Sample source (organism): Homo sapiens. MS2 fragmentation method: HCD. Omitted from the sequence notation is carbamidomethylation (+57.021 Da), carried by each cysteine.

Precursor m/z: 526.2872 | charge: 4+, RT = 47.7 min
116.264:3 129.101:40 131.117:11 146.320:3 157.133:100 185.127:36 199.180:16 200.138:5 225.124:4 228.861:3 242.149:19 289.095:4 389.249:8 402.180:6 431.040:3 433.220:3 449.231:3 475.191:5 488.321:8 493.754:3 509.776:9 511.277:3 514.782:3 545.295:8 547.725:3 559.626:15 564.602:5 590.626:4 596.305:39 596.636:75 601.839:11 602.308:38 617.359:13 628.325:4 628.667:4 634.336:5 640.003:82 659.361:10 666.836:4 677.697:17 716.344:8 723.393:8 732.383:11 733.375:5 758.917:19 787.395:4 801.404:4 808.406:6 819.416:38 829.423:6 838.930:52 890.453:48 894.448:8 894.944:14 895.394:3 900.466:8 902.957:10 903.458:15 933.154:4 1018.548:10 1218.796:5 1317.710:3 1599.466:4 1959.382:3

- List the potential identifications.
  ALIQCAKDIAKASDEVTRL
Match confidence: 99%
Other contenders: none found

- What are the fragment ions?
  157.133 (a2), 185.127 (b2), 200.138 (int AK), 242.149 (int IQ), 289.095 (int QC), 389.249 (y3), 402.180 (int IQC), 475.191 (int CAKD), 488.321 (y4), 509.776 (y9²⁺), 545.295 (y10²⁺), 559.626 (y15³⁺), 601.839 (y11²⁺), 602.308 (y16³⁺), 617.359 (y5), 640.003 (y17³⁺), 677.697 (y18³⁺), 723.393 (y13²⁺), 732.383 (y6), 758.917 (y14²⁺), 801.404 (y7-H2O), 819.416 (y7), 838.930 (y15²⁺), 890.453 (y8), 894.448 (y16-NH3²⁺), 894.944 (y16-NH3²⁺ isotope), 900.466 (b8), 902.957 (y16²⁺), 903.458 (y16²⁺ isotope), 1018.548 (y9), 1317.710 (y12)

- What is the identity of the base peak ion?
  That's a2 at m/z 157.133, in other words the first 2 residues (AL), charge 1+, minus CO.

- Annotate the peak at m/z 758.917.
  The signal at m/z 758.917 is annotated y14²⁺: the last 14 residues (AKDIAKASDEVTRL), charge 2+.